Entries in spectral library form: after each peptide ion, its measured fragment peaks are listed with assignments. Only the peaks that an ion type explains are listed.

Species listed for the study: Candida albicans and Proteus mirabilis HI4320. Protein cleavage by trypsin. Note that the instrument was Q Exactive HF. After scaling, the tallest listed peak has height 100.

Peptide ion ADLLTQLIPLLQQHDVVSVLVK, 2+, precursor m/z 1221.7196
129.103/17 y1-H2O, 147.113/24 y1, 246.182/14 y2, 272.159/12 a3,
300.155/100 b3, 325.186/24 int(LTQ-H2O), 342.205/19 int(DLL), 343.198/65 int(LTQ),
359.267/14 y3, 385.245/19 a4, 401.204/17 int(DVVS), 413.239/50 b4,
456.282/32 int(LLTQ), 496.277/30 b5-H2O, 514.288/22 b5, 545.368/14 y5,
624.339/44 b6-H2O, 625.323/18 b6-NH3, 642.353/44 b6, 717.403/19 int(PLLQQH),
737.420/28 b7-H2O, 738.407/14 b7-NH3, 755.436/44 b7, 995.584/18 y9,
1574.925/76 y14
Confidence: 98%

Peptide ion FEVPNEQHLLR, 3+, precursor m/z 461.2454
120.081/100 imm(F), 158.094/11 y1-NH3, 175.120/16 y1, 249.123/26 a2,
277.119/12 b2, 401.289/10 y3, 666.406/14 y5, 795.448/13 y6
Confidence: 99%

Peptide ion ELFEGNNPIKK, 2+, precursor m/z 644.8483
120.081/100 imm(F), 129.102/43 y1-H2O, 130.087/15 y1-NH3, 147.113/19 y1,
183.150/12 int(PI-CO), 211.145/7 int(PI), 215.139/79 a2, 225.123/6 b2-H2O,
243.133/23 b2, 249.124/13 int(FE-CO), 275.208/15 y2, 277.119/10 int(FE),
325.187/6 int(NPI), 339.241/10 int(PIK), 372.192/5 b3-H2O, 390.202/4 b3,
485.343/29 y4, 599.384/5 y5, 753.420/6 y7-NH3, 770.453/26 y7,
881.493/5 y8-H2O, 899.493/21 y8, 1046.575/15 y9
Confidence: 99%